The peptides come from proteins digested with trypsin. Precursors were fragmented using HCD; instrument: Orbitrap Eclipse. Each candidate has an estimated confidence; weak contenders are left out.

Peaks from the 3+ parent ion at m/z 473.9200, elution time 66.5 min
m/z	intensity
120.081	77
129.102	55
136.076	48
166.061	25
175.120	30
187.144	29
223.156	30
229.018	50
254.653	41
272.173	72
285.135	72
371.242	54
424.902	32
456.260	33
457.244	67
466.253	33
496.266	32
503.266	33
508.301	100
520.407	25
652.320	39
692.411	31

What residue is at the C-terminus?
R = arginine.

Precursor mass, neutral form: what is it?
Taking the proton mass 1.00728 off the m/z and then multiplying by 3 gives 1418.738 Da.

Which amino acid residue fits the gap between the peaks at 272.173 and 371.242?
That is a gap of 99.069, so it matches valine (V) (residue mass 99.068).

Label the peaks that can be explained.
175.12 y1; 272.17 y2; 371.24 y3; 508.30 y4; 254.65 y4(2+); 424.90 y11(3+); 285.14 b2; 503.27 y9-NH3(2+); 120.08 immonium F

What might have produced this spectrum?
FHIDTNALHVPR (99%)